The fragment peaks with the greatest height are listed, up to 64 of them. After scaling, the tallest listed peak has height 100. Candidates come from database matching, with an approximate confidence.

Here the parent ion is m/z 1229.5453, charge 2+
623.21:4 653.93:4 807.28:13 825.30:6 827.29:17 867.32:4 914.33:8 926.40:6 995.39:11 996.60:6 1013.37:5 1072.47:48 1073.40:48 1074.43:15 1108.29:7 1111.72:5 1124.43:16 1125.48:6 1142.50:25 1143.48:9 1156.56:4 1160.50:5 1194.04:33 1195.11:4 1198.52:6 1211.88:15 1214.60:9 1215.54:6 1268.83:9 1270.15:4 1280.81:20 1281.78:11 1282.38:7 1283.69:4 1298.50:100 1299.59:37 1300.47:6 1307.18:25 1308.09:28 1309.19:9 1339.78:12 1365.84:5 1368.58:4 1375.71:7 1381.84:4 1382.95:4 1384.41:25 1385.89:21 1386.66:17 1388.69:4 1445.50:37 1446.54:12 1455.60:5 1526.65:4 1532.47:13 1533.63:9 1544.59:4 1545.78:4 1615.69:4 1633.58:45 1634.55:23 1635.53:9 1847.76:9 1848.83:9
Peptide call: DQYGFTITSFPESANM(ox)YEDVK
Confidence: 90%
Precursor mass error: +3.2 ppm; Share of listed intensity explained: 50%; Bonds covered: 7 of 20; From protein: Glutamine ABC transporter substrate-binding protein (B2M23_07330, A0AAC9QTI4); Residues: 163-183; Precursor neutral mass: 2457.076 Da
Assignments:
623.21 4 ?
653.93 4 ?
807.28 13 b7-H2O
825.30 6 b7
827.29 17 ?
867.32 4 ?
914.33 8 y7
926.40 6 b8
995.39 11 b9-H2O
996.60 6 ?
1013.37 5 b9
1072.47 48 y9
1073.40 48 ?
1074.43 15 ?
1108.29 7 ?
1111.72 5 ?
1124.43 16 ?
1125.48 6 ?
1142.50 25 b10-H2O
1143.48 9 ?
1156.56 4 ?
1160.50 5 b10
1194.04 33 ?
1195.11 4 ?
1198.52 6 ?
1211.88 15 ?
1214.60 9 ?
1215.54 6 ?
1268.83 9 ?
1270.15 4 ?
1280.81 20 ?
1281.78 11 ?
1282.38 7 ?
1283.69 4 ?
1298.50 100 y11
1299.59 37 y11 isotope
1300.47 6 ?
1307.18 25 ?
1308.09 28 ?
1309.19 9 ?
1339.78 12 ?
1365.84 5 ?
1368.58 4 b12-H2O
1375.71 7 ?
1381.84 4 ?
1382.95 4 ?
1384.41 25 ?
1385.89 21 ?
1386.66 17 ?
1388.69 4 ?
1445.50 37 y12
1446.54 12 y12 isotope
1455.60 5 b13-H2O
1526.65 4 b14-H2O
1532.47 13 y13
1533.63 9 y13 isotope
1544.59 4 b14
1545.78 4 b14 isotope
1615.69 4 y14-H2O
1633.58 45 y14
1634.55 23 y14 isotope
1635.53 9 ?
1847.76 9 y16
1848.83 9 y16 isotope

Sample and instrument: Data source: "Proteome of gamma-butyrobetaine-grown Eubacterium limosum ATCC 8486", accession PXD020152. The biological material was derived from Eubacterium limosum. Sample conditions: strain: ATCC 8486; genome: CP019962.1; material: cells; treatment: gamma-butyrobetaine as growth substrate; dose: 50 mM; medium: defined anaerobic low salt medium. The digesting enzyme was trypsin. The instrument used was Orbitrap Fusion. Fragment m/z values are accurate only to about 0.5.